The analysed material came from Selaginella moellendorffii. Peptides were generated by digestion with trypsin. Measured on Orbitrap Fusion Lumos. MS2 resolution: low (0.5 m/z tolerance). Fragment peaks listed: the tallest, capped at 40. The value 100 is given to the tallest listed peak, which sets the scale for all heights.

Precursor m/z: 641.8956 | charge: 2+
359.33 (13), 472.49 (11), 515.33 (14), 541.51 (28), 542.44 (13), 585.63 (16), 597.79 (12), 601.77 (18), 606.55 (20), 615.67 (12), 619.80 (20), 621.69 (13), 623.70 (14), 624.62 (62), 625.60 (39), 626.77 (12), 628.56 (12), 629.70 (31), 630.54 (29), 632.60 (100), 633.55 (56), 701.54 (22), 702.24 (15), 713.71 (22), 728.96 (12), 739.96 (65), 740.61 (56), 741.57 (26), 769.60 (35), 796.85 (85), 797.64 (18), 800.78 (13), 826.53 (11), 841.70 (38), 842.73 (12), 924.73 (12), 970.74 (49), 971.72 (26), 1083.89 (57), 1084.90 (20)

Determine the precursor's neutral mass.
The neutral mass is 1281.777 Da, from (m/z − 1.00728) × 2.

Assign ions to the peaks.
359.33 is y3+; 472.49 is y4+; 585.63 is y5+; 606.55 is y10++; 632.60 is prec-H2O++; 713.71 is y6+; 841.70 is y7+; 842.73 is y7+ isotope; 924.73 is b8+; 970.74 is y8+; 971.72 is y8+ isotope; 1083.89 is y9+; 1084.90 is y9+ isotope

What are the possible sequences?
AKIEQQLLLAR
Chance of being right: 0.99